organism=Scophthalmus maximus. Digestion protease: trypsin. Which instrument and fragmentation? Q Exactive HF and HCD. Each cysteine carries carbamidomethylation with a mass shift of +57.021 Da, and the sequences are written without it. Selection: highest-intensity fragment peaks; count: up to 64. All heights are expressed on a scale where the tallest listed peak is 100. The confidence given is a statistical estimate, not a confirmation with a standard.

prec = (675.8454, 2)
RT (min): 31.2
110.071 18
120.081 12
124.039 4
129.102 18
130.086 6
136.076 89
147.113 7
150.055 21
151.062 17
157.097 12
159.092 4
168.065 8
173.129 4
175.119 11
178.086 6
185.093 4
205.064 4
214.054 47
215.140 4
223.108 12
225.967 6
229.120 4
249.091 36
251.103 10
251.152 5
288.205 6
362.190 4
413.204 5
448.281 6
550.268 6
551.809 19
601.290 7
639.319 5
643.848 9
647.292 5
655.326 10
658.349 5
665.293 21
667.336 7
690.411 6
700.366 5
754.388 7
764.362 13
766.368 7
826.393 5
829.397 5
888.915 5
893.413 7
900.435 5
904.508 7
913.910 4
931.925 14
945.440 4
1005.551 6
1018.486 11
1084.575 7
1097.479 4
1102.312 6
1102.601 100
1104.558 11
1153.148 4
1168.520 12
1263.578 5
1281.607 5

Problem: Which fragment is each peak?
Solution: y(1) (147.113), y(4) (448.281), y(6) (690.411), y(8) (904.508), y(9) (1005.551), y(10) (1102.601), y(10)++ (551.809), b(2) (249.091), y(1)-H2O (129.102), y(1)-NH3 (130.086), y(10)-H2O (1084.575), b(2)-CH4SO (185.093), precursor-CH4SO++ (643.848), precursor-NH3++ (667.336), PTDV internal (413.204)

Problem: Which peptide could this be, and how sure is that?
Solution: TM[Oxidation]PTDVLEVTTK
Confidence in the match: confident